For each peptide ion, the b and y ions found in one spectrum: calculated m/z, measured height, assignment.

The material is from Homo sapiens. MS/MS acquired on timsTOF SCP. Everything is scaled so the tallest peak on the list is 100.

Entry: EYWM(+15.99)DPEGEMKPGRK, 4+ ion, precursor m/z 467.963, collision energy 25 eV
[293.113 45] b2
[303.214 35] y2
[358.715 27] y6++
[423.237 26] y7++
[451.747 100] y8++
[457.288 93] y4
[479.193 39] b3
[516.269 55] y9++
[564.795 40] y10++
[585.383 8] y5
[622.309 4] y11++
[626.228 39] b4
[716.424 26] y6
[741.255 13] b5
[1031.530 34] y9

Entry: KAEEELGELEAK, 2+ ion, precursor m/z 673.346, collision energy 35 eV
[218.150 42] y2
[329.182 46] b3
[347.193 100] y3
[458.225 29] b4
[460.277 20] y4
[587.267 43] b5
[646.341 34] y6
[700.351 42] b6
[757.373 29] b7
[759.425 38] y7
[886.415 17] b8
[888.467 20] y8
[1017.510 36] y9
[1128.542 21] b10
[1146.552 9] y10
[1199.579 25] b11
[1217.590 21] y11

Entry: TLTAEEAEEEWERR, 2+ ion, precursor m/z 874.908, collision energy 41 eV
[331.220 60] y2
[516.266 30] b5
[645.309 95] b6
[646.342 48] y4
[716.346 6] b7
[775.385 100] y5
[904.427 36] y6

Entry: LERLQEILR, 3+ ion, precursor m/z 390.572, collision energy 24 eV
[243.134 37] b2
[464.290 100] y7++
[528.812 79] y8++
[530.330 66] y4
[640.378 33] b5
[658.388 27] y5
[771.472 33] y6
[882.504 12] b7

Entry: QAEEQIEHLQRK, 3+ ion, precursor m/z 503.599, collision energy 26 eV
[458.188 79] b4
[462.275 100] y7++
[526.304 92] y8++
[544.357 72] y4
[586.247 56] b5
[590.825 80] y9++
[655.347 79] y10++
[681.415 79] y5
[690.865 58] y11++
[810.458 53] y6
[923.542 30] y7

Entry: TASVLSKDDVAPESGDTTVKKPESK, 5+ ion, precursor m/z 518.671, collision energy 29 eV
[363.187 44] y3
[408.253 100] y7++
[458.777 37] y8++
[459.232 58] b9++
[460.240 50] y4
[472.277 29] b5
[509.301 47] y9++
[544.285 65] b11++
[566.814 56] y10++
[588.335 47] y5
[595.325 96] y11++
[638.841 88] y12++
[687.404 44] b7
[703.362 72] y13++
[716.430 58] y6
[751.888 78] y14++
[802.430 55] b8
[815.499 32] y7
[837.397 32] b17++
[916.546 38] y8
[917.457 87] b9
[1016.526 51] b10
[1087.563 44] b11
[1189.642 37] y11

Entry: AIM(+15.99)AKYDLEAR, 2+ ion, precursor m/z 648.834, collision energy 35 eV
[332.164 45] b3
[403.201 42] b4
[488.283 52] y4
[603.310 60] y5
[694.359 45] b6
[766.373 37] y6
[809.386 41] b7
[894.468 45] y7
[965.505 100] y8
[1112.541 56] y9
[1225.625 18] y10

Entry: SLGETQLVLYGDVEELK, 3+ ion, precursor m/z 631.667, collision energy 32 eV
[387.187 86] b4
[518.282 100] y4
[617.350 21] y5
[729.378 36] b7
[789.399 72] y7
[828.446 65] b8
[952.462 45] y8
[1065.546 57] y9

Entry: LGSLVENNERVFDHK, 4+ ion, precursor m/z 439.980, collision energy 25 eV
[258.145 43] b3
[284.172 100] y2
[371.229 64] b4
[399.199 18] y3
[401.222 42] y6++
[465.743 58] y7++
[470.297 43] b5
[522.765 94] y8++
[546.267 45] y4
[579.786 58] y9++
[644.307 50] y10++
[645.336 39] y5
[693.842 56] y11++
[750.384 48] y12++
[930.479 19] y7

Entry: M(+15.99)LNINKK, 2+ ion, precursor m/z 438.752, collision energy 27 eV
[261.127 68] b2
[275.208 72] y2
[375.170 33] b3
[389.251 71] y3
[488.254 49] b4
[502.335 100] y4
[616.378 62] y5
[729.462 41] y6